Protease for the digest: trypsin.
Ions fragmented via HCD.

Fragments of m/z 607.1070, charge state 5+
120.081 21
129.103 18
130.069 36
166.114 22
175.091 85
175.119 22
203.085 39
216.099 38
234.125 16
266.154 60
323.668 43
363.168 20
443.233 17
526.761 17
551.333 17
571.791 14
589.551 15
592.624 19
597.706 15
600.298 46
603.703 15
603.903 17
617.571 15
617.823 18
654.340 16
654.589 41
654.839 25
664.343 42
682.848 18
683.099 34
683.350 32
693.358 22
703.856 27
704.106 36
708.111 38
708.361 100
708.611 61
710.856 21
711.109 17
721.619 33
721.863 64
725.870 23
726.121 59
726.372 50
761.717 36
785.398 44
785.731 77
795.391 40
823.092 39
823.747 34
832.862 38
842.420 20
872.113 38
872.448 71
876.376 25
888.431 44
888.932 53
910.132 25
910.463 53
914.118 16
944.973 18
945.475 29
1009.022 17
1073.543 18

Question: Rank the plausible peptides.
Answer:
- MATNFLAHEKIWFDKFKYDDAERR (0.99)

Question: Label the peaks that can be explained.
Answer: {"120.08": "immonium F", "166.11": "y2++", "175.09": "a2", "175.12": "y1", "203.09": "b2", "266.15": "y4++", "323.67": "y5++", "363.17": "internal TNF", "443.23": "y10+++", "526.76": "y8++", "592.62": "y13+++", "600.30": "y9++", "603.70": "precursor-NH3^5", "603.90": "precursor-NH3^5 isotope", "664.34": "y10++", "721.86": "b12++", "761.72": "y17+++", "785.40": "y18+++", "785.73": "y18+++ isotope", "823.09": "y19+++", "872.11": "y20+++", "872.45": "y20+++ isotope", "888.43": "y13++", "888.93": "y13++ isotope", "910.13": "y21+++", "910.46": "y21+++ isotope", "944.97": "y14++", "945.48": "y14++ isotope", "1009.02": "y15++", "1073.54": "y16++"}

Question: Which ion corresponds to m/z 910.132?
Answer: That's y21+++ at m/z 910.132, in other words the last 21 residues (NFLAHEKIWFDKFKYDDAERR), charge 3+.